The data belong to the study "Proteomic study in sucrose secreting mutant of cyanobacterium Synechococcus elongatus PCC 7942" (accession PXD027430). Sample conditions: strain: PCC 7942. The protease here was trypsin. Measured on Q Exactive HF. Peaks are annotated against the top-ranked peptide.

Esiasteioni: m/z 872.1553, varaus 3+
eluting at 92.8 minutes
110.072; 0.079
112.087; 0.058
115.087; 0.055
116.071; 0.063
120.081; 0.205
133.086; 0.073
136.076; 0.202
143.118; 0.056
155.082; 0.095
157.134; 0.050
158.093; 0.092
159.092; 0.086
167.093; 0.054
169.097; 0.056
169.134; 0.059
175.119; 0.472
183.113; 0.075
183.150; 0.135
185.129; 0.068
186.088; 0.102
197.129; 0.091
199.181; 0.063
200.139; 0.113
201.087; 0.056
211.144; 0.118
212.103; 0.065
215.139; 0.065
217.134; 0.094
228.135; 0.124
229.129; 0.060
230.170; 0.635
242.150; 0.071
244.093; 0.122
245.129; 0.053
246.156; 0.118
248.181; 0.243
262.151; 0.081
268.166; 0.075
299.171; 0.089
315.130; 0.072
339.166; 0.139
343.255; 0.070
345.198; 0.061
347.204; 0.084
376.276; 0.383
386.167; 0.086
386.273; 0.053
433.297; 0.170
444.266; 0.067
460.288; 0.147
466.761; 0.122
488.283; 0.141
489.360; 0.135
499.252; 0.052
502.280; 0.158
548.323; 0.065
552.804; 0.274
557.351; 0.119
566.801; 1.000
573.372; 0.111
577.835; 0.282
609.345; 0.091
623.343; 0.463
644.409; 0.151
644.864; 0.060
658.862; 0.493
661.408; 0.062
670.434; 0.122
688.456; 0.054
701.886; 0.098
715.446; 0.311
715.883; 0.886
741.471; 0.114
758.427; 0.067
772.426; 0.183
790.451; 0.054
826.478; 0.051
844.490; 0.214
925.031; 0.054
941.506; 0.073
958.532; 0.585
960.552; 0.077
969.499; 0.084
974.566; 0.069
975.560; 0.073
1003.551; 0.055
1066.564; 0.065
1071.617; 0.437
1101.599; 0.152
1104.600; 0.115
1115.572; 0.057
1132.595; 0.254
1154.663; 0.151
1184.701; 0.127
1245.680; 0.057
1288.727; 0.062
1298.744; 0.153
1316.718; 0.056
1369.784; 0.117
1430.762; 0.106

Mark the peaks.
566.801	b(9)(2+)
715.883	b(12)(2+)
230.170	cleaved tag
958.532	y(9)
658.862	b(11)(2+)
175.119	y(1)
623.343	b(10)(2+)
1071.617	y(10)
715.446	y(7)
1132.595	b(9)
844.490	y(8)
120.081	F immonium
772.426	b(13)(2+)
502.280	b(8)(2+)
1298.744	y(12)
644.409	y(6)
460.288	y(4)
1184.701	y(11)
228.135	internal NL
466.761	b(7)(2+)
244.093	internal NE
246.156	y(2)
1369.784	y(13)
1104.600	a(9)
200.139	internal NL-CO
573.372	y(5)
1430.762	b(12)
186.088	internal AN
155.082	internal PG
158.093	y(1)-NH3
197.129	internal LT-H2O
299.171	internal LAN
386.167	internal NEAA
347.204	y(3)
941.506	y(9)-NH3
975.560	a(8)
315.130	internal NEA
185.129	internal LA
215.139	internal LT
1288.727	a(11)
229.129	y(2)-NH3
112.087	R-NH3 immonium
1115.572	b(9)-NH3
1245.680	b(10)
201.087	internal AE
1316.718	b(11)
1003.551	b(8)
386.273	b(1)
826.478	y(8)-H2O
157.134	internal LA-CO

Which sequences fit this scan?
(tmt)-RTPGFSGAELANLLNEAAILTAR (99%)

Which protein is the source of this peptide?
ATP-dependent zinc metalloprotease FtsH (ftsH, Q31PJ1), residues 368 to 390 (other genes whose proteins hold it: 1).

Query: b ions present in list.
b1, b7, b8, b9, b10, b11, b12 and b13.

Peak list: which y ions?
y1, y2, y3, y4, y5, y6, y7, y8, y9, y10, y11, y12 and y13.